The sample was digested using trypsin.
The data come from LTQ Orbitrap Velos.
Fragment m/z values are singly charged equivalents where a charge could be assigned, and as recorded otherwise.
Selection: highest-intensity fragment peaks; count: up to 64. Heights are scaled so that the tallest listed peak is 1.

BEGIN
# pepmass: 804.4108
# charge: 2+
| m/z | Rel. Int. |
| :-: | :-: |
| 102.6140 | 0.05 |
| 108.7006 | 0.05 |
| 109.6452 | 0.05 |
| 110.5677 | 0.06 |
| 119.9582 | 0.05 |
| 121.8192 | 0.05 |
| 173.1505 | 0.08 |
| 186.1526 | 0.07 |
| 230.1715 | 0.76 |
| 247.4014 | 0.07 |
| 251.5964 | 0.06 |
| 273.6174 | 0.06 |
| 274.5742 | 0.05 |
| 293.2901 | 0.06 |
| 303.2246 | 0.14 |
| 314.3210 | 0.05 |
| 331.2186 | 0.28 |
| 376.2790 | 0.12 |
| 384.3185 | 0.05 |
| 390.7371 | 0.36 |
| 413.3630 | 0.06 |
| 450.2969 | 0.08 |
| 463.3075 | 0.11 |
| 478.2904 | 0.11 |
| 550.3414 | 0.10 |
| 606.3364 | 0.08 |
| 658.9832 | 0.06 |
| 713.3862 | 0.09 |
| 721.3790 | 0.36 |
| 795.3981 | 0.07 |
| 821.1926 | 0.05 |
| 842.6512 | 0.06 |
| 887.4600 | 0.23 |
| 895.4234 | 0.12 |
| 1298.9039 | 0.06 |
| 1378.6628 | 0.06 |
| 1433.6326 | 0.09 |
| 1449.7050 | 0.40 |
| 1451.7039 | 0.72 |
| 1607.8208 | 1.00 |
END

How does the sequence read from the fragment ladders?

The precursor ion (m/z 804.4108, charge 2+) has a neutral mass of 1606.807 Da.

y series (read from the C-terminus; start 19.018, water plus a proton):
y1 376.2790: +357.2612 = K(+229.16)
y2 463.3075: +87.0285 = S
y3 550.3414: +87.0339 = S
y5 887.4600: +337.1186 = a gap (could be C(+71.04) + Y, in either order)
Difference between MH+ and the last y ion: 720.35 = a gap that this step does not resolve

b ions: N-terminus first, starting mass one proton (1.007):
b1 331.2186: +330.2113 = T with the terminal +229.16
b2 478.2904: +147.0718 = F
b3 606.3364: +128.0460 = Q
b4 721.3790: +115.0426 = D
b5 895.4234: +174.0444 = C(+71.04)

b 895.4234 plus y 550.3414 differs from the neutral mass plus two protons by 163.06 = Y

The assignment is [+229.1629]-TFQDC[+71.0371]YSSK[+229.1629], and calculation gives its mass as 1606.807 Da.

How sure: 0.99
Annotated peaks:
whole tag 230.1715
a1 303.2246
b1 331.2186
y1 376.2790
a2 450.2969
y2 463.3075
b2 478.2904
y3 550.3414
b3 606.3364
b4 721.3790
parent-H2O²⁺ 795.3981
y5 887.4600
b5 895.4234
parent 1607.8208